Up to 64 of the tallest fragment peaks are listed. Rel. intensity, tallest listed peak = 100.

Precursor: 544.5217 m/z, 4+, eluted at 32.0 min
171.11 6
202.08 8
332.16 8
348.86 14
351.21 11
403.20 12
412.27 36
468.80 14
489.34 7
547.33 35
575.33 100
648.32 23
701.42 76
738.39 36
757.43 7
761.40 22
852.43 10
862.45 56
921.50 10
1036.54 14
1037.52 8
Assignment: RVVGYYNSAEDGYPDTLKK
Reliability: good
Modified residues: none
Elemental formula: C97H147N25O32
Calculated mass: 2174.0644 Da
Cleavages seen: 8 of 18
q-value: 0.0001
Protein: N-terminal acetyltransferase B complex catalytic subunit NAT3 (NAT3, Q06504)
Measured neutral mass: 2174.058 Da
Residues whose order the peaks leave open: R1-G4, S8-E10, G12-Y13, P14-D15, T16-K19
Fragment ions: 202.08 (internal NS) | 351.21 (y6^2) | 412.27 (b4) | 489.34 (y4) | 547.33 (a5) | 575.33 (b5) | 701.42 (y6) | 738.39 (b6) | 852.43 (b7) | 921.50 (y8) | 1036.54 (y9)

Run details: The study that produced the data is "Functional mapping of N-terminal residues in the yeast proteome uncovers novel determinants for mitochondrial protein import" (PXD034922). The sample was sourced from Saccharomyces cerevisiae. Recorded for this sample: strain: BY4741; material: cells; genotype: NAT3-protein A tagged; treatment: bait Nat3p (NatB); extract: IgG affinity purification of translating ribosomes (sel-TRAP). The protease here was trypsin. Spectra were acquired by HCD fragmentation; the instrument was Q Exactive.